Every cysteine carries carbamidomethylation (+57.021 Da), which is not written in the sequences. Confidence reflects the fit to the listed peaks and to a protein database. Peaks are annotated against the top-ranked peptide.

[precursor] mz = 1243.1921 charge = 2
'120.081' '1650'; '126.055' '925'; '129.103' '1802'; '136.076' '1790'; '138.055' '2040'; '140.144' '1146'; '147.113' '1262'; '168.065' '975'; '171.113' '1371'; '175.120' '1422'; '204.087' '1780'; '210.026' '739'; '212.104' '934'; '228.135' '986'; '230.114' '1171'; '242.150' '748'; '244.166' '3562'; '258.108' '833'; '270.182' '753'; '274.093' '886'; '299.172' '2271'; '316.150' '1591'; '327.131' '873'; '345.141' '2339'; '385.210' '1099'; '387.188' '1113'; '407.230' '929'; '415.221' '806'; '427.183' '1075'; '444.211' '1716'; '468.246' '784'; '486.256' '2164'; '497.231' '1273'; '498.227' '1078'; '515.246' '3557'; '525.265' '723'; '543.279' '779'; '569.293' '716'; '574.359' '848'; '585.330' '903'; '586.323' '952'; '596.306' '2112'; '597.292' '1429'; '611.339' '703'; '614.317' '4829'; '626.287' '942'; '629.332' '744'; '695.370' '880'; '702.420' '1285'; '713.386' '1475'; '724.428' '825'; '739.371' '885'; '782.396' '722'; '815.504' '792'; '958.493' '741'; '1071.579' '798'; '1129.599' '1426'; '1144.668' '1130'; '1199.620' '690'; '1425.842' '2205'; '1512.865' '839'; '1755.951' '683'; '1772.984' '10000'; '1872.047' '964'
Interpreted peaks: y1+ +K = 147.11, y5+ = 574.36, y6+ +Q = 702.42, y7+ +I = 815.50, y10+ +SEL = 1144.67, y13+ +PAI = 1425.84, y14+ +S = 1512.87, y16+ +PY = 1772.98, y17+ +V = 1872.05, b2+ +AV = 171.11, b3+ +Q = 299.17, b5+ +TD = 515.25, b6+ +V = 614.32, b7+ +V = 713.39, y1-H2O+ = 129.10, y16-NH3+ = 1755.95, b5-H2O+ = 497.23, b5-NH3+ = 498.23, b6-H2O+ = 596.31, b6-NH3+ = 597.29, b7-H2O+ = 695.37, a6+ = 586.32, QT-H2O internal = 212.10, VQ internal = 228.14, QT internal = 230.11, IQ internal = 242.15, TDV internal = 316.15, QTD-H2O internal = 327.13, QTD internal = 345.14, TDVV internal = 415.22, VQTD internal = 444.21, PAISEL internal = 611.34, PYSPAI internal = 629.33, imm Y = 136.08
Interpretation: AVQTDVVPYSPAISELIQSVLQK
Assignment confidence: 0.90
PTMs: none
Calculated monoisotopic mass: 2484.3476 Da
Share of listed intensity explained: 63%
Cleavages seen: 12 of 22
From protein: Syntabulin (SYBU, Q9NX95)
Position in protein: 487-509
Protein's organism: Homo sapiens
Measured neutral mass: 2484.370 Da
Residues whose order the peaks leave open: A1-V2, T4-D5, P8-Y9, P11-I13, S14-L16, S19-Q22

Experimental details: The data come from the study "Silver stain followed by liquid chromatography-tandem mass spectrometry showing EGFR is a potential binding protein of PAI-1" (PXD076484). The sample derives from Homo sapiens. Experimental condition: strain: Panc-1; material: pancreatic ductal adenocarcinoma cells; treatment: pull-down with bait Flag-PAI-1; extract: anti-Flag immunoprecipitate. The digest was prepared with trypsin. The peptide ions were fragmented by HCD; the mass spectrometer was Q Exactive Plus.